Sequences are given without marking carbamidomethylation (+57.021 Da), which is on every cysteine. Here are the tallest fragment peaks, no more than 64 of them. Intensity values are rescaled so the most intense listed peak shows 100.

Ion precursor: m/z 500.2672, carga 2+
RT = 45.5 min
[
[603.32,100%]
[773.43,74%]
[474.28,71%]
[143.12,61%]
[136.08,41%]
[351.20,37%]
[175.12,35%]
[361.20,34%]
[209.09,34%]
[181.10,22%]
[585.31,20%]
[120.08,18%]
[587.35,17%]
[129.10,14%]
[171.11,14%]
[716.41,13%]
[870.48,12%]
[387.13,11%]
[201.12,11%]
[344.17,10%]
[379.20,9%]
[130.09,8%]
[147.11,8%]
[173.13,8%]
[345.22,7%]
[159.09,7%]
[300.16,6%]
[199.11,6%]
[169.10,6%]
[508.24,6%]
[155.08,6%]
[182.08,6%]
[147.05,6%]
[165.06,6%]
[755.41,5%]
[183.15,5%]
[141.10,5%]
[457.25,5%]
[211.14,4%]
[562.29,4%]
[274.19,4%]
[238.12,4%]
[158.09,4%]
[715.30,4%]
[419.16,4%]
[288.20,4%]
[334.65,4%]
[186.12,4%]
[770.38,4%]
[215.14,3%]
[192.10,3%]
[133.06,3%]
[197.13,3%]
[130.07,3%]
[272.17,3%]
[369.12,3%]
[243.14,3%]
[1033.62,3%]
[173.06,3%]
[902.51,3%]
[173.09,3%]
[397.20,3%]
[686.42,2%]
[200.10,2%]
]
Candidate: EPGLQ[Deamidated]IWR
Certainty: 0.99
Other contenders: none
Mods: deamidation on Q5 | Intensity explained: 62% | Backbone bonds with an ion: 7 of 7 | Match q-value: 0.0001 | Precursor neutral mass: 998.520 Da | Order not shown by the fragments: none
Assignments: 143.12 -> internal GL-CO, 155.08 -> internal PG, 158.09 -> y1-NH3, 159.09 -> imm W, 171.11 -> internal GL, 175.12 -> y1, 199.11 -> a2, 209.09 -> b2-H2O, 215.14 -> internal LQ[Deamidated]-CO, 243.14 -> internal LQ[Deamidated], 300.16 -> internal GLQ[Deamidated], 344.17 -> y2-NH3, 361.20 -> y2, 379.20 -> b4-H2O, 457.25 -> y3-NH3, 474.28 -> y3, 508.24 -> b5-H2O, 585.31 -> y4-H2O, 603.32 -> y4, 716.41 -> y5, 773.43 -> y6, 870.48 -> y7

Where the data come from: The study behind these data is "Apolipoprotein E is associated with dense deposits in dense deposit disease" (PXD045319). The analysed material came from Homo sapiens. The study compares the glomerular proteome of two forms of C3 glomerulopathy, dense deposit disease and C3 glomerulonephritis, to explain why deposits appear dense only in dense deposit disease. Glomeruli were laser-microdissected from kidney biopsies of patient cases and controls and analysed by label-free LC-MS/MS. The sample: material: laser-microdissected glomeruli (FFPE kidney biopsy). The digest was prepared with trypsin.